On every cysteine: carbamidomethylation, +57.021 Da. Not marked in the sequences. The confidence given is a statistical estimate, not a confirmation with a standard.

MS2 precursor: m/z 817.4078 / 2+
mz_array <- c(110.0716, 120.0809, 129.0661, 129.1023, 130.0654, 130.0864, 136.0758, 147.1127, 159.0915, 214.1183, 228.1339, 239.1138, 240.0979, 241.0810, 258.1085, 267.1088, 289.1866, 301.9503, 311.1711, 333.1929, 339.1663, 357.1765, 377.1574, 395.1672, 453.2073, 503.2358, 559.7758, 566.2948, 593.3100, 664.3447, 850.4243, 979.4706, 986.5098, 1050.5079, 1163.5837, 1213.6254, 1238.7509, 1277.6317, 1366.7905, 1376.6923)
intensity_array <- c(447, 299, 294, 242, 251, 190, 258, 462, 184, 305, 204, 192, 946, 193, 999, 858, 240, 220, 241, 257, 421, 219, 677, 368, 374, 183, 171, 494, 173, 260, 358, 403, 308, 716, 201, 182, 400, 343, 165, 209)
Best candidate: EQVNLAEWAM[Oxidation]LWK - confident
Modified residues: oxidation on M10; Chemical formula: C75H112N18O21S; Monoisotopic mass: 1632.7970 Da; Precursor error: +2.5 ppm; Observed mass: 1632.801 Da; Order not fixed by the main ion series: E1-Q2, M10-L11
What each peak is:
  129.1023 y1-18
  130.0864 y1-17
  147.1127 y1
  159.0915 W immonium
  214.1183 internal-VN
  228.1339 internal-QV
  240.0979 b2-18
  241.0810 b2-17
  258.1085 b2
  333.1929 y2
  339.1663 b3-18
  357.1765 b3
  453.2073 b4-18
  566.2948 b5-18
  593.3100 y4
  664.3447 y5
  850.4243 y6
  979.4706 y7
  986.5098 y8-64
  1050.5079 y8
  1163.5837 y9
  1277.6317 y10
  1376.6923 y11

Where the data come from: Sample origin: Arabidopsis thaliana. Recorded for this sample: strain: Columbia-0; genotype: wild type. The protein sample was treated with trypsin for digestion. Measured on Q Exactive HF (HCD).